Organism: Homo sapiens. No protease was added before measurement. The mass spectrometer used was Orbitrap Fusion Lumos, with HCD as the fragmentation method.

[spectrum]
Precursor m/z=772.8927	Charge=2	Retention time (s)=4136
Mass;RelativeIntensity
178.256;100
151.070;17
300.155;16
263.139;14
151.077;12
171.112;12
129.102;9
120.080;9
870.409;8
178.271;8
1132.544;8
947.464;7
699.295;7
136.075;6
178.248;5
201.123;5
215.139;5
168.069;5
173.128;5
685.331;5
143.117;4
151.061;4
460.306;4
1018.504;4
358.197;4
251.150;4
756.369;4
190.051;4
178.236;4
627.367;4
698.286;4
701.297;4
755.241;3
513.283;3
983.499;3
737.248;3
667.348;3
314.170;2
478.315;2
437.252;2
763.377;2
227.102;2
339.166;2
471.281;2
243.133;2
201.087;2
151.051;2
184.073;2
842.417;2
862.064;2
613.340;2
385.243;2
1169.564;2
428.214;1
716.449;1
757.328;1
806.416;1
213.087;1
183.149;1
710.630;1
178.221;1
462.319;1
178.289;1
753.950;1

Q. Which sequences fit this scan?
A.
1. VAEINATM(ox)SVHLPF [confident, 99%]

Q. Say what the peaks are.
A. 263.139 [y2]; 513.283 [y4]; 947.464 [y8]; 1018.504 [y9]; 1132.544 [y10]; 171.112 [b2]; 300.155 [b3]; 1169.564 [b11]; 143.117 [a2]; 314.170 [int(AEI)]; 428.214 [int(AEIN)]; 437.252 [int(SVHL)]; 120.080 [Imm-F]

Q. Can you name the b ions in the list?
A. b2, b3 and b11.

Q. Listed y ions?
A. y2, y4, y8, y9 and y10.

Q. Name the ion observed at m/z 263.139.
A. m/z 263.139 is labelled y2, which refers to the last 2 residues (PF), charge 1+.